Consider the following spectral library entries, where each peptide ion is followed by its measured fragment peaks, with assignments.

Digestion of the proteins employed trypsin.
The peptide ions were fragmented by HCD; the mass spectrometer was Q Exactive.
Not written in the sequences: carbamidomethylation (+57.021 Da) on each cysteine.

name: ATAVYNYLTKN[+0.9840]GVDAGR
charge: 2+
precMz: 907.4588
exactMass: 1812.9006
mz: [105.480, 154.626, 154.675, 215.995, 224.499, 224.518, 226.119, 244.130, 252.163, 285.294, 303.179, 315.203, 343.196, 574.292, 689.316, 817.401, 918.458, 936.422, 1031.545, 1308.638, 1471.690]
int: [15, 17, 17, 15, 23, 21, 64, 21, 16, 14, 27, 23, 28, 72, 100, 33, 25, 17, 26, 21, 29]
assignment: [null, null, null, null, null, null, "b3-H2O", "b3", null, null, "y3", "a4", "b4", "y6", "y7", "y8", "y9", null, "y10", "y12", "y13"]
Assignment confidence: 99%